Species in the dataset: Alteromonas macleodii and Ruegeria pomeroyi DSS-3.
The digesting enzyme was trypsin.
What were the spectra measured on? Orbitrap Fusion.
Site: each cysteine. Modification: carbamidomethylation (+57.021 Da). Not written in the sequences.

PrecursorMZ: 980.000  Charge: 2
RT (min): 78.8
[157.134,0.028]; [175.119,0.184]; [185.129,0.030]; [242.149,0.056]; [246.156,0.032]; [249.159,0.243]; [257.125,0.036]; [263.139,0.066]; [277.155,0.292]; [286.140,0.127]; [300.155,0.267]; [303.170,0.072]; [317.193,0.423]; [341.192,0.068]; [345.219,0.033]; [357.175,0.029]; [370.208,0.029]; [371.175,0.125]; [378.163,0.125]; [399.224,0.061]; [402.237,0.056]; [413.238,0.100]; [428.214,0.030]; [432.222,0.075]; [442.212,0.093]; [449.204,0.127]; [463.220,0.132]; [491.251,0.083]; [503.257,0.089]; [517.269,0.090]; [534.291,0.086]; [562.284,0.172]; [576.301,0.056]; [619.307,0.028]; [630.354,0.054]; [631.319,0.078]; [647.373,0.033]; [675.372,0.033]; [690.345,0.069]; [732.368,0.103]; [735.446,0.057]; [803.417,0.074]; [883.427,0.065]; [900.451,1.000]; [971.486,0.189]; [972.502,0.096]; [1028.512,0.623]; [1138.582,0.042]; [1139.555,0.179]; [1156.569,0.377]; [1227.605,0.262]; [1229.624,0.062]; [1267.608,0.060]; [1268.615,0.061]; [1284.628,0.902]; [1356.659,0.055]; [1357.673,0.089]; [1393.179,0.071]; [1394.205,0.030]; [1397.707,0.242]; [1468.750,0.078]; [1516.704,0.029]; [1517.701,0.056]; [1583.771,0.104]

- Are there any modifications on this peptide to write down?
  No, nothing to report.

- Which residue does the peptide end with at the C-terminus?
  R, arginine.

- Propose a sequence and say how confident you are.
  LYVDALGAQGAPATQADAAR (99%)

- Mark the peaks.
  y1 175.119; y2 246.156; y3 317.193; y4 432.222; y5 503.257; y6 631.319; y7 732.368; y9 900.451; y10 971.486; y11 1028.512; y12 1156.569; y13 1227.605; y14 1284.628; y15 1397.707; y16 1468.750; y17 1583.771; b2 277.155; b4 491.251; b5 562.284; b6 675.372; b8 803.417; y9-NH3 883.427; y14-NH3 1267.608; y15-H2O(2+) 690.345; b12-H2O 1138.582; a2 249.159; a5 534.291; a6 647.373; AL-CO internal 157.134; AL internal 185.129; ALG internal 242.149; GAQ internal 257.125; YV internal 263.139; VDA internal 286.140; DAL internal 300.155; DALG internal 357.175; LGAQ internal 370.208; YVD internal 378.163; VDAL internal 399.224; YVDA internal 449.204; y14-NH3+i 1268.615